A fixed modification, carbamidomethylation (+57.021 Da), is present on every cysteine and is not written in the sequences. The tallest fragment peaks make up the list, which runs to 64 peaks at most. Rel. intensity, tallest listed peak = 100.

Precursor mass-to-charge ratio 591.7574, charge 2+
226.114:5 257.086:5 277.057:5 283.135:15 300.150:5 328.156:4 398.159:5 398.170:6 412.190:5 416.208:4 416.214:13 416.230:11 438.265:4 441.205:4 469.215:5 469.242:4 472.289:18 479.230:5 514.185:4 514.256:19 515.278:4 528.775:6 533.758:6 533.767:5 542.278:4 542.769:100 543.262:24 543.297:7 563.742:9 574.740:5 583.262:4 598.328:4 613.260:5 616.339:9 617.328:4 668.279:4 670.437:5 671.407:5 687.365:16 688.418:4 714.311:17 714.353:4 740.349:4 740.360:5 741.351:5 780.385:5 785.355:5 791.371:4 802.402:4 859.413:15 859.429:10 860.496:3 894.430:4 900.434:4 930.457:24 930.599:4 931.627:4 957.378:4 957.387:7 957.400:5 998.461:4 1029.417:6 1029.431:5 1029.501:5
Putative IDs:
- GPAGDATVAS(ph)EK - firm
Mods: phosphorylation on S10; Molecular formula: C45H76N13O22P; Mass error: +3.1 ppm; Matched intensity: 51%; Source protein: Neutral amino acid transporter B(0) (SLC1A5, Q15758); Residues: 526-537
Fragment assignments:
226.114 5 b(3)
257.086 5 none
277.057 5 none
283.135 15 b(4)
300.150 5 none
328.156 4 none
398.159 5 none
398.170 6 b(5)
412.190 5 none
416.208 4 none
416.214 13 y(4)-H3PO4
416.230 11 none
438.265 4 none
441.205 4 none
469.215 5 none
469.242 4 none
472.289 18 none
479.230 5 none
514.185 4 y(4)
514.256 19 y(11)-H3PO4²⁺
515.278 4 y(5)-H3PO4
528.775 6 none
533.758 6 none
533.767 5 none
542.278 4 none
542.769 100 prec-H3PO4²⁺
543.262 24 none
543.297 7 none
563.742 9 none
574.740 5 none
583.262 4 none
598.328 4 none
613.260 5 y(5)
616.339 9 y(6)-H3PO4
617.328 4 none
668.279 4 none
670.437 5 none
671.407 5 none
687.365 16 y(7)-H3PO4
688.418 4 none
714.311 17 y(6)
714.353 4 none
740.349 4 none
740.360 5 b(9)
741.351 5 none
780.385 5 none
785.355 5 y(7)
791.371 4 none
802.402 4 y(8)-H3PO4
859.413 15 y(9)-H3PO4
859.429 10 none
860.496 3 none
894.430 4 none
900.434 4 none
930.457 24 y(10)-H3PO4
930.599 4 none
931.627 4 none
957.378 4 none
957.387 7 y(9)
957.400 5 none
998.461 4 none
1029.417 6 none
1029.431 5 none
1029.501 5 none

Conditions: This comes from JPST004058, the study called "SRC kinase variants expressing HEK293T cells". Sample organism: Homo sapiens. Conditions of this sample: strain: HEK293T; material: cell lysate; extract: TiO2 phosphopeptide enrichment. Proteolysis: trypsin.